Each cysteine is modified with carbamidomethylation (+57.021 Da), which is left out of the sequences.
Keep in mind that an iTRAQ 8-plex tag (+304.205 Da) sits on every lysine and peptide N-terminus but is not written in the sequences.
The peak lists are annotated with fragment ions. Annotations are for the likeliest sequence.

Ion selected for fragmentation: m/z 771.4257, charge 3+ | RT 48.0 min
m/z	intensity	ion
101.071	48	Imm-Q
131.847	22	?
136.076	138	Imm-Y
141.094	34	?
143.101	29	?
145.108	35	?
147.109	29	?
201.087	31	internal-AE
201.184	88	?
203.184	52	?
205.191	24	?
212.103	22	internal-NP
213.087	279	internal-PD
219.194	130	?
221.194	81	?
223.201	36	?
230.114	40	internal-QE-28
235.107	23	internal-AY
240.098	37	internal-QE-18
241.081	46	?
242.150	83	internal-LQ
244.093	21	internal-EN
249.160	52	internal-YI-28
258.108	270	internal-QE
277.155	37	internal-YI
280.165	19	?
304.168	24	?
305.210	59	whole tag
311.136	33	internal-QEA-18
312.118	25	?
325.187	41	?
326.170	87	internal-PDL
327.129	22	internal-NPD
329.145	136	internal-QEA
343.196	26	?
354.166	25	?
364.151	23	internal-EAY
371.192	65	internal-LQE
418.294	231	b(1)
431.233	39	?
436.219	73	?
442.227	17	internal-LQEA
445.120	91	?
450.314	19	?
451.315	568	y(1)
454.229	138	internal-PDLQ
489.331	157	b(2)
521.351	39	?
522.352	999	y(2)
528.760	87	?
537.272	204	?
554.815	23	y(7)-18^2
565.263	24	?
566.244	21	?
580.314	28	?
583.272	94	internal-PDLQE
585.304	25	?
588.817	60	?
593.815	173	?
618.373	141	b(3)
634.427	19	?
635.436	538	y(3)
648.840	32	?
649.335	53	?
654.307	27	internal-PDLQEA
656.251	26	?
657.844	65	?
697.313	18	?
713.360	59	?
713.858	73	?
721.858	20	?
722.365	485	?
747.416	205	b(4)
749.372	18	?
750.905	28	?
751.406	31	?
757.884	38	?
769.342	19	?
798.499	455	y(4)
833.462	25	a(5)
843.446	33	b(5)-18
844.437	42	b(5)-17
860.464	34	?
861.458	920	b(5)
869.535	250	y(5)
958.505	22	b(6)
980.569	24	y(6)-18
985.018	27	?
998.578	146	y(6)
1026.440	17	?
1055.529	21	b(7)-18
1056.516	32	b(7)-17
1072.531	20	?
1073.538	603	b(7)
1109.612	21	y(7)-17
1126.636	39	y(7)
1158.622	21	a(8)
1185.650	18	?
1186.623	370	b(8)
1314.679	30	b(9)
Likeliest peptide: LAEENPDLQEAYIAK
Match confidence: 99%
Precursor error: +1.4 ppm
Intensity explained: 74%
Bonds covered: 14 of 14
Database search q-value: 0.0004
Measured neutral mass: 2311.255 Da

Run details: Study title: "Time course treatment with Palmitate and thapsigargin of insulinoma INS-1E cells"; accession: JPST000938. The biological source of the sample is Rattus rattus. Experimental condition: material: INS-1E insulinoma cells; strain: INS-1E. For digestion, trypsin was used. Fragment spectra were generated by HCD and measured on LTQ Orbitrap Velos.